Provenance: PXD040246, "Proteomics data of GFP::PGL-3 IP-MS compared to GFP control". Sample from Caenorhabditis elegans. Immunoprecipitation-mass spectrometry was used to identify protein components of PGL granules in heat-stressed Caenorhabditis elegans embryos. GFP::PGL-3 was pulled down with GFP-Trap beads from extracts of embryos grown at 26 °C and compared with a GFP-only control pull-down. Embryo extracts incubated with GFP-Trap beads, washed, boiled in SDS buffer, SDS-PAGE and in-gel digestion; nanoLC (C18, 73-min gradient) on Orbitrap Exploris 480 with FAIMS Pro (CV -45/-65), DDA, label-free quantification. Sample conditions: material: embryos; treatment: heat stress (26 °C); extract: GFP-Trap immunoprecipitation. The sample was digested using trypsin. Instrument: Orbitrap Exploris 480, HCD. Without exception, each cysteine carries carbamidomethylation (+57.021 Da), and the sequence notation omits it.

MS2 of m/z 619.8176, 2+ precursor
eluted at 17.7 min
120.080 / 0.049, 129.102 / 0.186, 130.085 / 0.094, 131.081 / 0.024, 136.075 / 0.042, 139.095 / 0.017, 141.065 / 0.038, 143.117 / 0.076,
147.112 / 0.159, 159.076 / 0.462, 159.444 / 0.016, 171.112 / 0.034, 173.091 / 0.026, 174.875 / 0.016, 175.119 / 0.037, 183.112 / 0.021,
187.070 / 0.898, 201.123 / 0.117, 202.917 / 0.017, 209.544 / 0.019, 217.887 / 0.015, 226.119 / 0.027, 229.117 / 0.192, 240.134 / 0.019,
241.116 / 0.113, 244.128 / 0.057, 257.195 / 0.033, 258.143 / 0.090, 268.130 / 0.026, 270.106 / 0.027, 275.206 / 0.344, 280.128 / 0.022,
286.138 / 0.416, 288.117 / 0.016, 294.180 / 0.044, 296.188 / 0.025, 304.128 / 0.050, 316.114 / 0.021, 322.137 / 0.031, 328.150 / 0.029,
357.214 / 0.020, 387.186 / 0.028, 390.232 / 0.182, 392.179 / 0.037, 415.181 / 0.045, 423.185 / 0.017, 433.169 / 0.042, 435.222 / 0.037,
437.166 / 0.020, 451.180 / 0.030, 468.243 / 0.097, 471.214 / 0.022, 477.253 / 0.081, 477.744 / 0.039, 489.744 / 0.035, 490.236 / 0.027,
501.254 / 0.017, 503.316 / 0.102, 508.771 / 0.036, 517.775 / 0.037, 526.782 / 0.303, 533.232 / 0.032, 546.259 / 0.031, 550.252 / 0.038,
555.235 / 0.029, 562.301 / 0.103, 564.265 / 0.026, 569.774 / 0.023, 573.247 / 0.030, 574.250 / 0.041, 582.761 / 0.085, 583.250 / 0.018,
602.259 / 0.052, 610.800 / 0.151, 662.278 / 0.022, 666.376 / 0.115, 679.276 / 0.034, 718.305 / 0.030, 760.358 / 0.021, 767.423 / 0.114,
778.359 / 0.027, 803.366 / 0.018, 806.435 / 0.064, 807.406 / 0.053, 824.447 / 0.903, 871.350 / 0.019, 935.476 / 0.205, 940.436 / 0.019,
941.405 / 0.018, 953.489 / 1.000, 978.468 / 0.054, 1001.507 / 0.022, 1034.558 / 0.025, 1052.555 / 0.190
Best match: DAVEGTYIDKK - confident, 99%
PTMs: none
Matched intensity: 81%
Cleavages seen: 10 of 10
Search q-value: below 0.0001
Source protein: Small ribosomal subunit protein uS17 (rps-11, Q20206)
Order not shown by the fragments: none
Ion assignments: 953.489 (y8); 824.447 (y7); 187.070 (b2); 159.076 (a2); 286.138 (b3); 275.206 (y2); 526.782 (y9++); 935.476 (y8-H2O); 229.117 (internal VE); 1052.555 (y9); 129.102 (y1-H2O); 390.232 (y3); 147.112 (y1); 201.123 (internal VE-CO); 666.376 (y5); 767.423 (y6); 562.301 (y10++); 503.316 (y4); 468.243 (y8-H2O++); 130.085 (y1-NH3); 258.143 (a3); 477.253 (y8++); 143.117 (internal AV-CO); 806.435 (y7-H2O); 244.128 (internal DK); 304.128 (internal GTY-H2O); 415.181 (b4); 136.075 (Imm-Y); 392.179 (internal YID); 517.775 (y9-H2O++); 435.222 (internal GTYI); 171.112 (internal AV); 257.195 (y2-H2O); 322.137 (internal GTY); 718.305 (b7-H2O); 573.247 (b6); 451.180 (internal EGTY); 555.235 (b6-H2O); 387.186 (a4); 270.106 (internal EGT-H2O); 268.130 (b3-H2O); 357.214 (internal IDK); 288.117 (internal EGT)